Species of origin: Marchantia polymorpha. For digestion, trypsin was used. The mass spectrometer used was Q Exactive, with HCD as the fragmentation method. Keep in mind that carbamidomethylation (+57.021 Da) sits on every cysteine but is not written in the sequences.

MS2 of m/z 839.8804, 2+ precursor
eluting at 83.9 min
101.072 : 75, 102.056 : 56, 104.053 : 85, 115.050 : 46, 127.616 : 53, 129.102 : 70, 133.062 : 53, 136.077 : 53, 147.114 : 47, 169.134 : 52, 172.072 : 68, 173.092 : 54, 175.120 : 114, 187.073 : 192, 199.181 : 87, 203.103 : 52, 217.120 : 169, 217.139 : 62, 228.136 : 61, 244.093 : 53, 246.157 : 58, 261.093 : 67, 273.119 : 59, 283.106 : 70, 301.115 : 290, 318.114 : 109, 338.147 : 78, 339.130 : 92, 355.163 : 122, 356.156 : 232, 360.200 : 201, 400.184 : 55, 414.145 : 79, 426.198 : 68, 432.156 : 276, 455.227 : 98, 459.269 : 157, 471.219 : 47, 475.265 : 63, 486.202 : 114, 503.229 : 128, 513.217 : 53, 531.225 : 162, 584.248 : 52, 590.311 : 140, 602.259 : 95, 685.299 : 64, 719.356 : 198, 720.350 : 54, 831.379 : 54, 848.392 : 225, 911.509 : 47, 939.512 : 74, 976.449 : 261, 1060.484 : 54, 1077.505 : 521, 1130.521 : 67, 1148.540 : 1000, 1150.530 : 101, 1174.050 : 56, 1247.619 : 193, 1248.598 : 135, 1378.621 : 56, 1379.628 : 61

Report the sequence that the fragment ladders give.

A precursor at m/z 839.8804 with charge 2+ means a neutral mass of 1677.746 Da.

y ladder, starting at 19.018 for water plus a proton, read from the C-terminus:
y1 175.120: +156.102 = R
y2 246.157: +71.037 = A
y3 360.200: +114.043 = N
y4 459.269: +99.069 = V
y5 590.311: +131.042 = M
y6 719.356: +129.045 = E
y7 848.392: +129.036 = E
y8 976.449: +128.057 = Q
y9 1077.505: +101.056 = T
y10 1148.540: +71.035 = A
y11 1247.619: +99.079 = V
What remains between the final y ion and the whole peptide (MH+)? 431.13 = residues not identified by this step

The b series goes from the N-terminus, and its starting value is a proton (1.007):
b 115.050: +114.043 = perhaps N, or G + G
b 172.072: +57.022 = G
b 301.115: +129.043 = E
b 432.156: +131.041 = M
b 531.225: +99.069 = V
b 602.259: +71.034 = A
b 831.379: +229.120 = possibly Q + T

Reading, N- to C-terminus: [gap 114.043]GEMVATQEEMVNAR (unresolved stretches are given as masses).

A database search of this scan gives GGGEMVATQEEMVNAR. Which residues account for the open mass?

GG accounts for the 114.043 gap (calc. 114.043).
Total: 1677.745 Da calculated, 1677.746 Da from the precursor.

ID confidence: firm
Fragment ions:
101.07  immonium Q
102.06  immonium E
104.05  immonium M
115.05  b(2)+
172.07  b(3)+
173.09  internal AT
175.12  y(1)+
187.07  internal GE
244.09  internal GGE
246.16  y(2)+
261.09  internal EM
273.12  a(4)+
283.11  b(4)-H2O+
301.12  b(4)+
318.11  internal GEM
360.20  y(3)+
414.15  b(5)-H2O+
432.16  b(5)+
459.27  y(4)+
503.23  a(6)+
513.22  b(6)-H2O+
531.23  b(6)+
584.25  b(7)-H2O+
590.31  y(5)+
602.26  b(7)+
685.30  b(8)-H2O+
719.36  y(6)+
831.38  b(9)+
848.39  y(7)+
976.45  y(8)+
1060.48  y(9)-NH3+
1077.51  y(9)+
1130.52  y(10)-H2O+
1148.54  y(10)+
1247.62  y(11)+